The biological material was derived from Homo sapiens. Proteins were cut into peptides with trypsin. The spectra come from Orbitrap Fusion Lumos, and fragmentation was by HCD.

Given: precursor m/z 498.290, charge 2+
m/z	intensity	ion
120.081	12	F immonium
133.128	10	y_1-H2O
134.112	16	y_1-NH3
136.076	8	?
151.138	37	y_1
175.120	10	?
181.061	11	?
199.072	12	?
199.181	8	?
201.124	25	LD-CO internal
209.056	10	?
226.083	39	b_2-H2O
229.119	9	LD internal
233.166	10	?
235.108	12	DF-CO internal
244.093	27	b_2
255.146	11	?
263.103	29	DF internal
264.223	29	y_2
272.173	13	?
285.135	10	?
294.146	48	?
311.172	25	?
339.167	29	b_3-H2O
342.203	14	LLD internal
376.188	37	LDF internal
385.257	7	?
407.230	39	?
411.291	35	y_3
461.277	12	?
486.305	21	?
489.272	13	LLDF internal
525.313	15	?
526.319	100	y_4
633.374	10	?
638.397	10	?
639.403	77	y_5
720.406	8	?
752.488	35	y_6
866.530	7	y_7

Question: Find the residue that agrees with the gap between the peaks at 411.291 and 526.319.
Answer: The gap amounts to 115.028; the matching residue is aspartate (D) at residue mass 115.027.

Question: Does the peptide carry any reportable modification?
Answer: Yes, this peptide has a SILAC label on K8.

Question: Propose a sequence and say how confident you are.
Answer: ENLLDFIK[Label:2H(4)] - secure, 99%

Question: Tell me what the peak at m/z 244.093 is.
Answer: For m/z 244.093, the assignment is b_2: the first 2 residues (EN), charge 1+.

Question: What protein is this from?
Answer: Protein disulfide-isomerase (P4HB, P07237), residues 223 to 230.